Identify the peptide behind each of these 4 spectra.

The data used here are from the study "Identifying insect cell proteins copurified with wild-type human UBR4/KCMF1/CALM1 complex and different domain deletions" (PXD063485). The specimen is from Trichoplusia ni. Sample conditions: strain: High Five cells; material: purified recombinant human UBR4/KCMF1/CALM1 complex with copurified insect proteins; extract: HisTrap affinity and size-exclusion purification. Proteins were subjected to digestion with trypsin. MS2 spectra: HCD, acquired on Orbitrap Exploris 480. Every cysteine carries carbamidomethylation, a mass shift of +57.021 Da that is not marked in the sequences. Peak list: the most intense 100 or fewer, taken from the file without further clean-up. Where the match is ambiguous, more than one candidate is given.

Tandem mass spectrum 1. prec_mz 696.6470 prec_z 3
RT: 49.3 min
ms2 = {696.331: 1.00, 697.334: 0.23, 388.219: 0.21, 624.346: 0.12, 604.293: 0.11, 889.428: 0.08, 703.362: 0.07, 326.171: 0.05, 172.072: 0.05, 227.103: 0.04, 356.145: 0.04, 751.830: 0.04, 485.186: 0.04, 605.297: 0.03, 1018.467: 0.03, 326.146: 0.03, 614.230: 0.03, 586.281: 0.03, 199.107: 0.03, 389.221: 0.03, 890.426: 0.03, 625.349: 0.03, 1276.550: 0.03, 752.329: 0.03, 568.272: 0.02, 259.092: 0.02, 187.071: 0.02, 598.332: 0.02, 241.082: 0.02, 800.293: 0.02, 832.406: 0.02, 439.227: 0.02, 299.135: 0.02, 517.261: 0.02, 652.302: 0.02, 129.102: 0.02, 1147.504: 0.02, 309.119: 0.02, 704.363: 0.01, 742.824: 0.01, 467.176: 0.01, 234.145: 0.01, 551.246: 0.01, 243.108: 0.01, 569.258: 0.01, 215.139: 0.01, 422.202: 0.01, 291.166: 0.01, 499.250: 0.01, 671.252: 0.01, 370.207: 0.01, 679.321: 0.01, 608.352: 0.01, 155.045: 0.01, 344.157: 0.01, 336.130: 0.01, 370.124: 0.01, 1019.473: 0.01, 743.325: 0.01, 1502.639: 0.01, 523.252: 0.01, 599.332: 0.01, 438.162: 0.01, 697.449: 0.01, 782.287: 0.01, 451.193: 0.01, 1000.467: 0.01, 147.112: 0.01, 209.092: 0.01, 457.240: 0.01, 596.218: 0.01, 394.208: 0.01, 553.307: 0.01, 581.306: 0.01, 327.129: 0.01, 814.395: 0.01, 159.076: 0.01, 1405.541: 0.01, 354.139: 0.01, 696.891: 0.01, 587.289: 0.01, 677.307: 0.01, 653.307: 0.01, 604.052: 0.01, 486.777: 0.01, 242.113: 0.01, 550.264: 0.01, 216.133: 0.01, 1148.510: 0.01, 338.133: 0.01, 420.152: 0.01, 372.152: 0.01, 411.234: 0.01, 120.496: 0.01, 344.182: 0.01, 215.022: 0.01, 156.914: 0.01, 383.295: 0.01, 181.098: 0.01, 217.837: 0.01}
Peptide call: GNATLEPEEEEGEVSEPGSK
Conf.: very high
Assigned peaks:
y1-H2O: 129.10
y1: 147.11
b2-NH3: 155.05
int EG-CO: 159.08
b2: 172.07
int EG: 187.07
int EP-CO: 199.11
int EP-H2O: 209.09
int TL: 215.14
y2-H2O: 216.13
int EP: 227.10
y2: 234.15
int EE-H2O: 241.08
int PGS: 242.11
b3: 243.11
int EE: 259.09
y3: 291.17
b4-H2O: 326.15
int TLE-H2O: 326.17
b4-NH3: 327.13
int EPE-H2O: 338.13
b4: 344.16
int TLE: 344.18
int EPE: 356.15
y4-H2O: 370.21
y4: 388.22
y4 isotope: 389.22
b5-H2O: 439.23
b5: 457.24
int EPEE: 485.19
y5-H2O: 499.25
y5: 517.26
b6-H2O: 568.27
b6-NH3: 569.26
b6: 586.28
b6 isotope: 587.29
y6: 604.29
y6 isotope: 605.30
int PEEEE: 614.23
int PEEEEG: 671.25
y7: 703.36
y7 isotope: 704.36
y14-H2O^2+: 742.82
y14-H2O^2+ isotope: 743.33
y14^2+: 751.83
y14^2+ isotope: 752.33
y8-H2O: 814.40
y8: 832.41
y9: 889.43
y9 isotope: 890.43
y10: 1018.47
y10 isotope: 1019.47
y11: 1147.50
y11 isotope: 1148.51
y12: 1276.55
y14: 1502.64

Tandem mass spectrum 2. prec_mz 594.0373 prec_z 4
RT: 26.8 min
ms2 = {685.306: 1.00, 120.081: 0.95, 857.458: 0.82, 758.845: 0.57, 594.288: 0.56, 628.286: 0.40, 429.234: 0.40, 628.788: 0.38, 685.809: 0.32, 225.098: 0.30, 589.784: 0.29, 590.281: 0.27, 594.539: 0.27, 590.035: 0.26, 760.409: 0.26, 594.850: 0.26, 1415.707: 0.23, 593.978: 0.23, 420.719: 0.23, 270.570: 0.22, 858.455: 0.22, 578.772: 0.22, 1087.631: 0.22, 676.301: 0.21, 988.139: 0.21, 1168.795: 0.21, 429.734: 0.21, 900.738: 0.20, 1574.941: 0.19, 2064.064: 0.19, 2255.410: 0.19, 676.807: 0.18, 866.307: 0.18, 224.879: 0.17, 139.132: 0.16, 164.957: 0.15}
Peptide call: HSTGTQSEREAANFPNQTRNK
Conf.: high
Assigned peaks:
immonium F: 120.08
b2: 225.10
y7-NH3^2+: 420.72
y7^2+: 429.23
y7^2+ isotope: 429.73
precursor-NH3^4+: 589.78
precursor-NH3^4+ isotope: 590.04
precursor-NH3^4+ 2nd isotope: 590.28
b12^2+: 628.29
b12^2+ isotope: 628.79
b13-H2O^2+: 676.30
b13-H2O^2+ isotope: 676.81
b13^2+: 685.31
b13^2+ isotope: 685.81
b14^2+: 758.85
y6: 760.41
y7: 857.46
y7 isotope: 858.46

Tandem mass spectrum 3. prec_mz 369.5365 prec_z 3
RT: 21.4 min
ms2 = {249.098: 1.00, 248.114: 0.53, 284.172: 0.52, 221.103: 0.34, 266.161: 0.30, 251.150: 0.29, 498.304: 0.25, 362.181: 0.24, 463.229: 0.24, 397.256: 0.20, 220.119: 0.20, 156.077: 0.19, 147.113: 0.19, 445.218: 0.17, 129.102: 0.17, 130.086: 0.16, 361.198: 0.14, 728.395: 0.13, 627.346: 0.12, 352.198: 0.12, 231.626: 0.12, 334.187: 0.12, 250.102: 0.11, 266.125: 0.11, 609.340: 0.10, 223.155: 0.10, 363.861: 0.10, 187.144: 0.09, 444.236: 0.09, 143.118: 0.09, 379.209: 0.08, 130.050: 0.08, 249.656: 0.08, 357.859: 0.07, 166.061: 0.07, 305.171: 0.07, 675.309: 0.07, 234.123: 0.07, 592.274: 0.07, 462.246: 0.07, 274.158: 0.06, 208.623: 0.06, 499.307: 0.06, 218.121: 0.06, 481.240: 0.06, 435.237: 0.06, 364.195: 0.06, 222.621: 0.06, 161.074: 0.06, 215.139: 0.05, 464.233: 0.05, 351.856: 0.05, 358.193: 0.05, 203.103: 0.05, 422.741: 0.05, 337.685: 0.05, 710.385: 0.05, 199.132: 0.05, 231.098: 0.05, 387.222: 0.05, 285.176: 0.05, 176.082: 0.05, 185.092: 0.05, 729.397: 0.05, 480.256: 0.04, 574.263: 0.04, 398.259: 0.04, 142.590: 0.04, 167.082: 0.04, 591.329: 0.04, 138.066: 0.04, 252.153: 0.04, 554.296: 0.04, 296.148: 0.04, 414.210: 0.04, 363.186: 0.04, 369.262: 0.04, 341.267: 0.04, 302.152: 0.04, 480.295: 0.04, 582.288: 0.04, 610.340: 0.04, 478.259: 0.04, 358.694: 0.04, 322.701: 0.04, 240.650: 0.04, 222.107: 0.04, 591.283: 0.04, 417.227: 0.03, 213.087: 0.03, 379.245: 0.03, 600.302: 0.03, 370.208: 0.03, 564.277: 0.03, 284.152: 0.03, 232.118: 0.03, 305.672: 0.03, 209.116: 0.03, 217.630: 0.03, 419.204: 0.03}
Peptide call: QHITETLHK
Conf.: very high
Assigned peaks:
y1-H2O: 129.10
y1-NH3: 130.09
y2^2+: 142.59
y1: 147.11
int IT-CO: 187.14
y3^2+: 199.13
int TE-CO: 203.10
int TE-H2O: 213.09
int IT: 215.14
int HI-CO: 223.16
int TE: 231.10
b4-H2O^2+: 231.63
b4-NH3^2+: 232.12
y4-H2O^2+: 240.65
b2-H2O: 248.11
b2-NH3: 249.10
y4^2+: 249.66
b2-NH3 isotope: 250.10
int HI: 251.15
int HI isotope: 252.15
b2: 266.13
y2-H2O: 266.16
y2: 284.17
y2 isotope: 285.18
b5-H2O^2+: 296.15
y5-H2O^2+: 305.17
y5-H2O^2+ isotope: 305.67
int HIT-H2O: 334.19
int HIT: 352.20
b3-H2O: 361.20
b3-NH3: 362.18
b3-NH3 isotope: 363.19
precursor-NH3^3+: 363.86
precursor-NH3^3+ isotope: 364.20
b3: 379.21
y3-H2O: 379.25
y3: 397.26
y3 isotope: 398.26
b4-H2O: 462.25
b4-NH3: 463.23
b4-NH3 isotope: 464.23
b4: 480.26
y4-H2O: 480.30
int HITE: 481.24
y4: 498.30
y4 isotope: 499.31
b5-H2O: 591.28
b5-NH3: 592.27
y5-H2O: 609.34
y5-H2O isotope: 610.34
y5: 627.35
y6-H2O: 710.39
y6: 728.40
y6 isotope: 729.40

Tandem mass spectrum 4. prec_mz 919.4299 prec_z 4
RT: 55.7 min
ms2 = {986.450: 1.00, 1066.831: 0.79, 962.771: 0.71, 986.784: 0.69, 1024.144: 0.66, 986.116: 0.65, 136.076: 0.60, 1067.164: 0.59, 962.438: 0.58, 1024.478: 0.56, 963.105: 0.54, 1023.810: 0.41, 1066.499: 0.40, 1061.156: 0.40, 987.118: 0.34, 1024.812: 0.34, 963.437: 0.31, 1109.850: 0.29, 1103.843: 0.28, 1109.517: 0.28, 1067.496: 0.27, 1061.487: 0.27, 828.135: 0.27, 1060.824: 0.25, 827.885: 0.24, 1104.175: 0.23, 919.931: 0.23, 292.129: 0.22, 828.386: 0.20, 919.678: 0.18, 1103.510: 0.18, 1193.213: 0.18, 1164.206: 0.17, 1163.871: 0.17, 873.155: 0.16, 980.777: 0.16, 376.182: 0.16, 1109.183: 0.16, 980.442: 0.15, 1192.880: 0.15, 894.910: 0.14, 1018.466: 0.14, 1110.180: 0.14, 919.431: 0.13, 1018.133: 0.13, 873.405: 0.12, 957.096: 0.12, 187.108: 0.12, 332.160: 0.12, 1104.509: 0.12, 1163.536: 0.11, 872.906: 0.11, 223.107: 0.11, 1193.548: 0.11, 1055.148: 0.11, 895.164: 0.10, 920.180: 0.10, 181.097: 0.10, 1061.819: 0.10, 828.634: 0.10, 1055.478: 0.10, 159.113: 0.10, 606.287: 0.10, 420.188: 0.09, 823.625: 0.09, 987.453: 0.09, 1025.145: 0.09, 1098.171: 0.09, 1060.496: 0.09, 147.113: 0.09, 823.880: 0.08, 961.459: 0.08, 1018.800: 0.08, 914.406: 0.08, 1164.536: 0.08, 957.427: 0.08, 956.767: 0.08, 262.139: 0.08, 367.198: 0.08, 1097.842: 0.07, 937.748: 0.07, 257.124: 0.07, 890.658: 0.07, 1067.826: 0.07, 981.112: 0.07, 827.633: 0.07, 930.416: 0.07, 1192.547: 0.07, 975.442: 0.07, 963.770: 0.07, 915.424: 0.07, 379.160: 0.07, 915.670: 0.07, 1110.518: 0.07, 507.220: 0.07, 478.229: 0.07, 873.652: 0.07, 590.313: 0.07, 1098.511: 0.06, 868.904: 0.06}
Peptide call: VSYQQIAPHMTRQFQSRCPTCHGQGETINDK
Conf.: very high
Assigned peaks:
immonium Y: 136.08
y1: 147.11
a2: 159.11
b2: 187.11
int QQ: 257.12
y2: 262.14
int YQ: 292.13
b3-H2O: 332.16
y3: 376.18
int SYQ: 379.16
y11^3+: 420.19
b4: 478.23
int SYQQ: 507.22
y5: 590.31
b5: 606.29
y29^4+: 872.91
y29^4+ isotope: 873.16
y29^4+ 2nd isotope: 873.41
y29^4+ 3rd isotope: 873.65
precursor^4+: 919.43
precursor^4+ isotope: 919.68
precursor^4+ 2nd isotope: 919.93
precursor^4+ 3rd isotope: 920.18
y16^2+: 930.42
y9: 961.46
y24^3+: 962.44
y24^3+ isotope: 962.77
y24^3+ 2nd isotope: 963.11
y24^3+ 3rd isotope: 963.44
b25^3+: 986.12
b25^3+ isotope: 986.45
b25^3+ 2nd isotope: 986.78
b25^3+ 3rd isotope: 987.12
y26^3+: 1023.81
y26^3+ isotope: 1024.14
y26^3+ 2nd isotope: 1024.48
y26^3+ 3rd isotope: 1024.81
y27^3+: 1066.50
y27^3+ isotope: 1066.83
y27^3+ 2nd isotope: 1067.16
y27^3+ 3rd isotope: 1067.50
y28^3+: 1109.18
y28^3+ isotope: 1109.52
y28^3+ 2nd isotope: 1109.85
y28^3+ 3rd isotope: 1110.18
y29^3+: 1163.54
y29^3+ isotope: 1163.87
y29^3+ 2nd isotope: 1164.21
y29^3+ 3rd isotope: 1164.54
y30^3+: 1192.55
y30^3+ isotope: 1192.88
y30^3+ 2nd isotope: 1193.21
y30^3+ 3rd isotope: 1193.55